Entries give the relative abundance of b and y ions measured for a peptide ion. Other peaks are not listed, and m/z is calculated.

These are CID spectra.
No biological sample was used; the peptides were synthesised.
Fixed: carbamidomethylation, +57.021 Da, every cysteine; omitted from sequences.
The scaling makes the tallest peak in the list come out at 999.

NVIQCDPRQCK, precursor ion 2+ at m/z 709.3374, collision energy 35
-----
1271.56 <12> (b_10),
1204.56 <60> (y_9),
1111.53 <17> (b_9),
1091.47 <130> (y_8),
983.47 <19> (b_8),
963.41 <114> (y_7),
827.37 <1> (b_7),
803.38 <27> (y_6),
730.32 <166> (b_6),
688.36 <999> (y_5),
652.32 <32> (y_10++),
636.28 <8> (b_10++),
615.29 <27> (b_5),
602.78 <274> (y_9++),
591.30 <10> (y_4),
546.24 <26> (y_8++),
482.21 <12> (y_7++),
455.26 <32> (b_4),
435.20 <6> (y_3),
402.20 <7> (y_6++),
344.68 <16> (y_5++),
327.20 <61> (b_3),
307.14 <7> (y_2),
214.12 <24> (b_2)
-----

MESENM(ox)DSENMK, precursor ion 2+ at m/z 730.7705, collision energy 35
-----
1329.49 <38> (y_11),
1314.43 <116> (b_11),
1200.45 <999> (y_10),
1183.39 <131> (b_10),
1113.42 <164> (y_9),
1069.34 <70> (b_9),
984.38 <516> (y_8),
940.30 <34> (b_8),
870.33 <175> (y_7),
853.27 <146> (b_7),
738.24 <8> (b_6),
723.30 <292> (y_6),
665.25 <101> (y_11++),
608.27 <265> (y_5),
600.73 <785> (y_10++),
591.21 <163> (b_5),
557.21 <18> (y_9++),
521.24 <109> (y_4),
492.69 <115> (y_8++),
477.16 <68> (b_4),
435.67 <18> (y_7++),
392.20 <150> (y_3),
348.12 <71> (b_3),
278.15 <68> (y_2),
261.09 <247> (b_2)
-----

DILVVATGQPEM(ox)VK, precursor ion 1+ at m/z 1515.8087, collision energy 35
-----
1400.78 <411> (y_13),
1369.70 <234> (b_13),
1287.70 <300> (y_12),
1270.63 <84> (b_12),
1174.61 <216> (y_11),
1075.55 <292> (y_10),
994.56 <110> (b_10),
976.48 <577> (y_9),
905.44 <280> (y_8),
897.50 <231> (b_9),
804.39 <294> (y_7),
769.45 <62> (b_8),
747.37 <18> (y_6),
712.42 <231> (b_7),
619.31 <999> (y_5),
611.38 <95> (b_6),
540.34 <98> (b_5),
441.27 <34> (b_4)
-----

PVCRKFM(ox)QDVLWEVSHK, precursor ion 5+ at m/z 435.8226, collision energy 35
-----
1178.54 <2> (b_9),
1063.52 <2> (b_8),
898.48 <2> (y_7),
853.41 <2> (b_13++),
788.89 <395> (b_12++),
785.39 <50> (y_6),
695.85 <876> (b_11++),
694.34 <4> (y_11++),
693.35 <3> (y_16+++),
677.00 <5> (b_16+++),
660.33 <15> (y_15+++),
639.31 <852> (b_10++),
631.31 <20> (b_15+++),
620.82 <20> (y_10++),
606.98 <77> (y_14+++),
602.30 <22> (b_14+++),
599.31 <297> (y_5),
589.78 <205> (b_9++),
569.28 <180> (b_13+++),
556.79 <55> (y_9++),
554.95 <68> (y_13+++),
532.26 <136> (b_8++),
526.26 <219> (b_12+++),
513.26 <78> (b_4),
512.25 <70> (y_12+++),
499.28 <87> (y_8++),
470.27 <610> (y_4),
468.23 <60> (b_7++),
464.24 <165> (b_11+++),
463.23 <10> (y_11+++),
449.74 <212> (y_7++),
426.54 <999> (b_10+++),
414.22 <74> (y_10+++),
393.52 <394> (b_9+++),
393.20 <394> (y_6++),
371.53 <475> (y_9+++),
371.20 <475> (y_3),
357.16 <54> (b_3),
355.18 <35> (b_8+++),
333.19 <18> (y_8+++),
321.18 <26> (b_5++),
300.16 <84> (y_7+++),
300.16 <84> (y_5++),
284.17 <47> (y_2),
262.47 <29> (y_6+++),
257.13 <12> (b_4++),
235.64 <167> (y_4++),
214.46 <13> (b_5+++),
200.44 <5> (y_5+++),
197.13 <25> (b_2),
186.11 <25> (y_3++),
157.43 <91> (y_4+++),
147.11 <34> (y_1)
-----

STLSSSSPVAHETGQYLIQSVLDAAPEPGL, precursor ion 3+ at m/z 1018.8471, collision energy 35
-----
1858.92 <5> (b_18),
1770.93 <3> (y_17),
1745.83 <4> (b_17),
1585.85 <18> (y_15),
1469.69 <5> (b_15),
1422.78 <28> (y_14),
1377.19 <97> (y_27++),
1309.70 <44> (y_13),
1284.61 <12> (b_13),
1272.13 <999> (b_25++),
1246.64 <15> (y_24++),
1196.62 <86> (y_12),
1183.56 <4> (b_12),
1143.58 <135> (b_22++),
1105.06 <14> (y_21++),
1069.54 <63> (y_20++),
1068.56 <44> (y_11),
1054.52 <3> (b_11),
1037.51 <7> (b_20++),
993.99 <108> (b_19++),
981.53 <34> (y_10),
929.96 <128> (b_18++),
917.46 <11> (b_10),
882.46 <99> (y_9),
873.42 <75> (b_17++),
846.42 <2> (b_9),
769.37 <66> (y_8),
735.35 <32> (b_15++),
671.32 <1> (b_14++),
654.35 <21> (y_7),
650.30 <2> (b_7),
642.81 <6> (b_13++),
592.28 <1> (b_12++),
583.31 <113> (y_6),
563.27 <7> (b_6),
512.27 <268> (y_5),
476.24 <3> (b_5),
415.22 <4> (y_4),
389.20 <5> (b_4),
286.18 <29> (y_3)
-----